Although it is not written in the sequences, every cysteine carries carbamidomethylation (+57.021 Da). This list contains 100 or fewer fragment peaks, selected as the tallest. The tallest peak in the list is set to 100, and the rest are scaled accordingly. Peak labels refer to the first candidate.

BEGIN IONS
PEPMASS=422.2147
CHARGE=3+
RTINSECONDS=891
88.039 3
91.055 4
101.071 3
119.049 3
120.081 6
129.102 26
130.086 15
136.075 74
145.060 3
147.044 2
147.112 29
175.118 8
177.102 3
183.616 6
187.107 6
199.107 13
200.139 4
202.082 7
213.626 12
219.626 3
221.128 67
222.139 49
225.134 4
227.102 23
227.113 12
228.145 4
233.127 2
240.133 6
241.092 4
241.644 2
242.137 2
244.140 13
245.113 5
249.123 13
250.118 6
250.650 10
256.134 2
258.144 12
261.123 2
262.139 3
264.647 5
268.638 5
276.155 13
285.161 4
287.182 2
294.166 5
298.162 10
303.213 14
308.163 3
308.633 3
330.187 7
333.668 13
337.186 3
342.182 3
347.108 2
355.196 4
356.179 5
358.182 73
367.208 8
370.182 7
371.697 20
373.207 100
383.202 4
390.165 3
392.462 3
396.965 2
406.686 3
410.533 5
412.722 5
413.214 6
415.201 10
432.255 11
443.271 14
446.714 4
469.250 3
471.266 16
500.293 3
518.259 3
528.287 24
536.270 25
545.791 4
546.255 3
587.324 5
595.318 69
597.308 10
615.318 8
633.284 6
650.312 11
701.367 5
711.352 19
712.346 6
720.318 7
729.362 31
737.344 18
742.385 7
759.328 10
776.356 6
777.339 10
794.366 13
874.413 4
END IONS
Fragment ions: y1 +K 147.112, y2 +E 276.155, y3 +P 373.207, y3++ 187.107, y4 +Y 536.270, y4++ 268.638, y5 +N 650.312, y6 +S 737.344, y7 +G 794.366, b2 +SR 244.140, b3 +N 358.182, b4 +I 471.266, b5 +G 528.287, b5++ 264.647, b6 +S 615.318, b6++ 308.163, b7 +N 729.362, b8++ +Y 446.714, y1-H2O 129.102, y1-NH3 130.086, y2-H2O 258.144, y3-H2O 355.196, y3-NH3 356.179, y4-H2O 518.259, y5-NH3 633.284, y6-NH3 720.318, y7-H2O 776.356, y7-NH3 777.339, b2-NH3 227.113, b5-NH3++ 256.134, b6-H2O 597.308, b7-H2O 711.352, b8-H2O 874.413, a3 330.187, a4 443.271, a5 500.293, a6 587.324, a7 701.367, internal GS 145.060, internal PE-CO 199.107, internal SN 202.082, internal PE 227.102, internal YP-CO 233.127, internal YP 261.123, internal YPE 390.165, immonium Y 136.075
First choice: SRNIGSNYPEK, high, 99%
Molecular formula: C53H85N17O19
Calculated monoisotopic mass: 1263.6208 Da
Error: +1.2 ppm
Explained intensity: 60%
Backbone bonds with an ion: 9 of 10
Protein: E3 ubiquitin-protein ligase RBBP6 (RBBP6, Q7Z6E9)
Species: Homo sapiens
Measured neutral mass: 1263.622 Da
Residues whose order the peaks leave open: S1-R2

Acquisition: The sample derives from Homo sapiens. Experimental condition: strain: HEK293T; material: cells. Enzyme used for proteolysis: trypsin. Dissociation method: HCD.